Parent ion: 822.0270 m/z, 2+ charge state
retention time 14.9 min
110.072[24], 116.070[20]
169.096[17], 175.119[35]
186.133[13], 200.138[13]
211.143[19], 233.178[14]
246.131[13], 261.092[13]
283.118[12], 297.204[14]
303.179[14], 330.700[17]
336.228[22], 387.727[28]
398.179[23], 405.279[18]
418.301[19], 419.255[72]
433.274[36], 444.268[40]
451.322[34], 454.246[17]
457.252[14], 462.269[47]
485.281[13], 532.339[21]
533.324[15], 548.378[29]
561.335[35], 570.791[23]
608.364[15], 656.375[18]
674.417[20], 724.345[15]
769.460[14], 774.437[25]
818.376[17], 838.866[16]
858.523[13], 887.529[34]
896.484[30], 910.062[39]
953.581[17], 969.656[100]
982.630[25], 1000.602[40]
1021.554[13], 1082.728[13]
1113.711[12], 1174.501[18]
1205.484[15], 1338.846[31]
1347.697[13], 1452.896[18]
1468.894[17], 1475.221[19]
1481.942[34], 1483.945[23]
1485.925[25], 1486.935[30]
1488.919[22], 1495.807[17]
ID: (tmtpro)-QQLLLTLLLQR (confidence 0.98)
Explained intensity: 18%
Bonds covered: 5 of 10
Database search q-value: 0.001
Protein match: Nesprin-2 (SYNE2, Q8WXH0)
Species: Homo sapiens
Peak identities: 175.119 -> y1+, 303.179 -> y2+, 405.279 -> a1+, 433.274 -> b1+, 561.335 -> b2+, 674.417 -> b3+, 969.656 -> y8+, 1082.728 -> y9+

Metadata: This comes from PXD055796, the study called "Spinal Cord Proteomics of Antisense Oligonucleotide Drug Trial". Organism: Homo sapiens. The sample: run type: fraction series; material: spinal cord tissue; extract: high-pH reversed-phase peptide fraction; fraction: 57. Peptides were generated by digestion with trypsin. Instrument: Orbitrap Astral (fragmentation by HCD).